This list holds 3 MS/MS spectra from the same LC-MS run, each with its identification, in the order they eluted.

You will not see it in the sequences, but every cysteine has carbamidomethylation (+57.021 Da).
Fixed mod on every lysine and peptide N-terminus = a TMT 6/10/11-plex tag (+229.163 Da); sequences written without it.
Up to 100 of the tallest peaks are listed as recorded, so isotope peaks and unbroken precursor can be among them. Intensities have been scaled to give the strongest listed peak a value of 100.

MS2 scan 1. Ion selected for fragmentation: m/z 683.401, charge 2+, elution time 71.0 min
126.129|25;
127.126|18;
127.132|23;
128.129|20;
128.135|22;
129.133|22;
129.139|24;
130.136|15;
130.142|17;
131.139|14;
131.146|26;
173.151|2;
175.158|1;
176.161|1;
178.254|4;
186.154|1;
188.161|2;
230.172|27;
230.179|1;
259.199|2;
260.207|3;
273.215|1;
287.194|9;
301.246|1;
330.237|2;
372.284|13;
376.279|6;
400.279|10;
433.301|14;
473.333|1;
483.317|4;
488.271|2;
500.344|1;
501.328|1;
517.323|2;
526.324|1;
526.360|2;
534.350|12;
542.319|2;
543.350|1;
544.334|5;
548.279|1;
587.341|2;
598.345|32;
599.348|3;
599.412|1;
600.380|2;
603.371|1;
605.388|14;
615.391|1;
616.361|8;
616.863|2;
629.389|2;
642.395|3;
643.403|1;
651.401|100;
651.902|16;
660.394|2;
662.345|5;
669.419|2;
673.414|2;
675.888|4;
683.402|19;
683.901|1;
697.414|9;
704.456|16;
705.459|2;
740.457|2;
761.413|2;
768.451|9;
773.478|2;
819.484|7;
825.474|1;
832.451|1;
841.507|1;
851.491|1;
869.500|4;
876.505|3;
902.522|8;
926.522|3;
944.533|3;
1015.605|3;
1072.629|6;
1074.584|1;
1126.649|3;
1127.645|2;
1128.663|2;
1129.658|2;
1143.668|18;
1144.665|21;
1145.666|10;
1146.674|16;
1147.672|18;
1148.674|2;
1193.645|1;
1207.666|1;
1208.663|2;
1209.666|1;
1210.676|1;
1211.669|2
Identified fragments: reporter ion (126.129); reporter ion (127.126); reporter ion (127.132); reporter ion (128.129); reporter ion (128.135); reporter ion (129.133); reporter ion (129.139); reporter ion (130.136); reporter ion (130.142); reporter ion (131.139); reporter ion (131.146); tag ion (230.172); a1 (259.199); b1 (287.194); a2 (372.284); y1 (376.279); b2 (400.279); y2 (433.301); b3-64 (483.317); y3-17 (517.323); y3 (534.350); b4-64 (598.345); b4-64 13C (599.348); y4 (605.388); parent-64(2+) (651.401); parent-64(2+) 13C (651.902); b4 (662.345); parent(2+) (683.402); parent(2+) 13C (683.901); b5-64 (697.414); y5 (704.456); y5 13C (705.459); b5 (761.413); b6-64 (768.451); y6 (819.484); b6 (832.451); b7-64 (869.500); y7-64 (902.522); b8-64 (926.522); y8-64 (1015.605)
Peptide call: GLM[+15.9949]DVATGK (99%)

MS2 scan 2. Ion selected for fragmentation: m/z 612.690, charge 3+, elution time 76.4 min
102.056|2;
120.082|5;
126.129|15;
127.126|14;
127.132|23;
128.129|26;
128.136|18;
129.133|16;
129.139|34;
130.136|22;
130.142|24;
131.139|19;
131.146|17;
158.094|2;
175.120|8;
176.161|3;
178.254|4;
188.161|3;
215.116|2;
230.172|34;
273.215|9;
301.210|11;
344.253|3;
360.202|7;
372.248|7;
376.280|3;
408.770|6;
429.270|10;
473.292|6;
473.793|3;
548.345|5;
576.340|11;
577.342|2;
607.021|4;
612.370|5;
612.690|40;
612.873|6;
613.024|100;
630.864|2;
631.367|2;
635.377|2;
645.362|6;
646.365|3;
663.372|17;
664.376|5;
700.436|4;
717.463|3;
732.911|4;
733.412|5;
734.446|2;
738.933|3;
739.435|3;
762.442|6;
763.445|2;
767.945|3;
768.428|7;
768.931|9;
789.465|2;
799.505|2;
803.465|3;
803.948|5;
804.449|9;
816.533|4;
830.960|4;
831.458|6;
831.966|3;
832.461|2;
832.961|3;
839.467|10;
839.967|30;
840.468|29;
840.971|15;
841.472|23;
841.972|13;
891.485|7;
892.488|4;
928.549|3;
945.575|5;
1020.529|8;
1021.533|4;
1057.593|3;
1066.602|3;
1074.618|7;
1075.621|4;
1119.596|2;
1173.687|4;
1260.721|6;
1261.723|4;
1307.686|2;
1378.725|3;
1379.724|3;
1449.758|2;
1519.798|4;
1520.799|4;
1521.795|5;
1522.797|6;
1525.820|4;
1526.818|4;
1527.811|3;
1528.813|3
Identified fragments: imm E (102.056); imm F (120.082); reporter ion (126.129); reporter ion (127.126); reporter ion (127.132); reporter ion (128.129); reporter ion (128.136); reporter ion (129.133); reporter ion (129.139); reporter ion (130.136); reporter ion (130.142); reporter ion (131.139); reporter ion (131.146); y1-17 (158.094); y1 (175.120); y2-17 (215.116); tag ion (230.172); a1 (273.215); b1 (301.210); a2 (344.253); y4 (360.202); b2 (372.248); y6(2+) (408.770); b3 (429.270); y7(2+) (473.292); y7(2+) 13C (473.793); a4 (548.345); b4 (576.340); b4 13C (577.342); parent(3+) (612.690); y10(2+) (630.864); y10(2+) 13C (631.367); a5 (635.377); b5-18 (645.362); b5-18 13C (646.365); b5 (663.372); b5 13C (664.376); y5-17 (700.436); y5 (717.463); y12(2+) (732.911); y12(2+) 13C (733.412); a6 (734.446); b10(2+) (738.933); b10(2+) 13C (739.435); b6 (762.442); b6 13C (763.445); y13(2+) (768.428); y13(2+) 13C (768.931); y6-17 (799.505); y6 (816.533); b7 (891.485); b7 13C (892.488); y7-17 (928.549); y7 (945.575); b8 (1020.529); b8 13C (1021.533); y8-17 (1057.593); y8 (1074.618); y8 13C (1075.621); b9 (1119.596); y9 (1173.687); y10 (1260.721); y10 13C (1261.723)
Peptide call: AAGFSVEEVKGAGR (99%)

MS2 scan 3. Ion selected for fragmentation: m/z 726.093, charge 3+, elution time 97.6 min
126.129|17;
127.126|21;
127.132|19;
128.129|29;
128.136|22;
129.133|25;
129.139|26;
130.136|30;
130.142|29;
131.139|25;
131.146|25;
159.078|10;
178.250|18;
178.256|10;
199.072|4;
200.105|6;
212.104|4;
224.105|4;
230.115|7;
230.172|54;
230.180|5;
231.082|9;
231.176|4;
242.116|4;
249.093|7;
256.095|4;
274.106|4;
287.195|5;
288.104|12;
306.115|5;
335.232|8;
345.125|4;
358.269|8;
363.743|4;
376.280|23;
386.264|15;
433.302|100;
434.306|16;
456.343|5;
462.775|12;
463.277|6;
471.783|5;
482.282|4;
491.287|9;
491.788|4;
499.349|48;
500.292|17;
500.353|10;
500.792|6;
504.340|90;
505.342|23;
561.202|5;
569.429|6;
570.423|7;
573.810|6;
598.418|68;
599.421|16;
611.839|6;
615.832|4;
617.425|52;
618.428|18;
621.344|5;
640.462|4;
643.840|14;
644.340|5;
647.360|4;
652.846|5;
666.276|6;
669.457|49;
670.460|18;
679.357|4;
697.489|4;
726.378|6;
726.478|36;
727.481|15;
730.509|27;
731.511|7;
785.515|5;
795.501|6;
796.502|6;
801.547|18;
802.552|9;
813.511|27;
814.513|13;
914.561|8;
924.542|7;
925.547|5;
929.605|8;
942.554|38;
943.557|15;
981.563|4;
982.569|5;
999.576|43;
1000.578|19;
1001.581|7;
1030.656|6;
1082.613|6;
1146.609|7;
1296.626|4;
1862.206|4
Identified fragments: reporter ion (126.129); reporter ion (127.126); reporter ion (127.132); reporter ion (128.129); reporter ion (128.136); reporter ion (129.133); reporter ion (129.139); reporter ion (130.136); reporter ion (130.142); reporter ion (131.139); reporter ion (131.146); TG internal (159.078); GAA internal (200.105); TGA-18 internal (212.104); TGA internal (230.115); tag ion (230.172); M[+15.9949]T-18 internal (231.082); tag ion 13C (231.176); M[+15.9949]T internal (249.093); GSE-18 internal (256.095); GSE internal (274.106); b1 (287.195); GM[+15.9949]T-18 internal (288.104); GM[+15.9949]T internal (306.115); a2 (358.269); y1 (376.280); b2 (386.264); y2 (433.302); y2 13C (434.306); b3 (499.349); b3 13C (500.353); y3 (504.340); y3 13C (505.342); a4 (570.423); b4 (598.418); b4 13C (599.421); y4 (617.425); y4 13C (618.428); b5 (669.457); b5 13C (670.460); y5 (730.509); y5 13C (731.511); a7 (785.515); b7-18 (795.501); y6 (801.547); y6 13C (802.552); b7 (813.511); b7 13C (814.513); a8 (914.561); b8-18 (924.542); b8-18 13C (925.547); y8 (929.605); b8 (942.554); b8 13C (943.557); b9-18 (981.563); b9-18 13C (982.569); b9 (999.576); b9 13C (1000.578); b9 13C2 (1001.581); y9 (1030.656); b10-64 (1082.613); b10 (1146.609)
Peptide call: GVLVAGSEGM[+15.9949]TGAALLAGK (99%)

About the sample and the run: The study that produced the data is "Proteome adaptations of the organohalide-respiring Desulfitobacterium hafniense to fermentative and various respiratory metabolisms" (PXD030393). The sample is from Desulfitobacterium hafniense DCB-2. Recorded for this sample: strain: DCB-2; material: cells; extract: OFF-Gel peptide fraction; fraction: 06. Proteolysis was carried out with trypsin. The instrument was Orbitrap Fusion Lumos, and the fragmentation method was HCD.